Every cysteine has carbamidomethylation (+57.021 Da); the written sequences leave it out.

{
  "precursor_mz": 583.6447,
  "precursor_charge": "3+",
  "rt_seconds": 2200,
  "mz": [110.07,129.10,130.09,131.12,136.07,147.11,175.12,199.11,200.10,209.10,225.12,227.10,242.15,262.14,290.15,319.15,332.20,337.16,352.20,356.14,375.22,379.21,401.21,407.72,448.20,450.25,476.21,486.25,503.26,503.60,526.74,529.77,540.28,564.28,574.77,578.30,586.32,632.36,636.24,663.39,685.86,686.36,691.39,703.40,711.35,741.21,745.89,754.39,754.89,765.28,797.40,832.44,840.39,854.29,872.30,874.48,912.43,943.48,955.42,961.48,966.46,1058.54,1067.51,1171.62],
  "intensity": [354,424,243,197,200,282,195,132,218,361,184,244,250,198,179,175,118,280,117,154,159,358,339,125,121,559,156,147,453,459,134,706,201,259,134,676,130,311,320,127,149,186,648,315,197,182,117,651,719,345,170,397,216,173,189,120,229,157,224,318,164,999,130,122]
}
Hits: {"LQHAQLPEEAKELDK": 0.99}
Calculated mass: 1747.9105 Da | Explained intensity: 70% | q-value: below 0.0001 | Precursor neutral mass: 1747.912 Da
Identified fragments: y9 at 1058.54; y13++ isotope at 754.89; y9++ at 529.77; b5 at 578.30; y13++ at 754.39; b6 at 691.39; b4 at 450.25; y13+++ isotope at 503.60; y13+++ at 503.26; y1-H2O at 129.10; y7 at 832.44; internal-HA at 209.10; b3 at 379.21; immonium H at 110.07; y8 at 961.48; y6 at 703.40; y5 at 632.36; y1 at 147.11; internal-QHA at 337.16; b2 at 242.15; internal-PE at 227.10; y1-NH3 at 130.09; internal-AQ at 200.10; y2 at 262.14; y12++ isotope at 686.36; b2-NH3 at 225.12; y3 at 375.22; y8-H2O at 943.48; internal-PEE at 356.14; y12++ at 685.86; y4-H2O at 486.25; internal-PE-CO at 199.11; y10++ at 586.32; a6 at 663.39; y7-H2O++ at 407.72; y10 at 1171.62; y6++ at 352.20
Another precursor seems to contribute: NPDEFYPER (2+), giving y1 at 175.12; y3 at 401.21; y4 at 564.28; y5 at 711.35; y6 at 840.39; y7 at 955.42

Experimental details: Material from Lathyrus oleraceus was analysed. Conditions of this sample: material: chloroplast membrane fraction; extract: sucrose gradient membrane fraction, in-gel tryptic digest. For digestion, trypsin was used. The data come from Orbitrap Eclipse.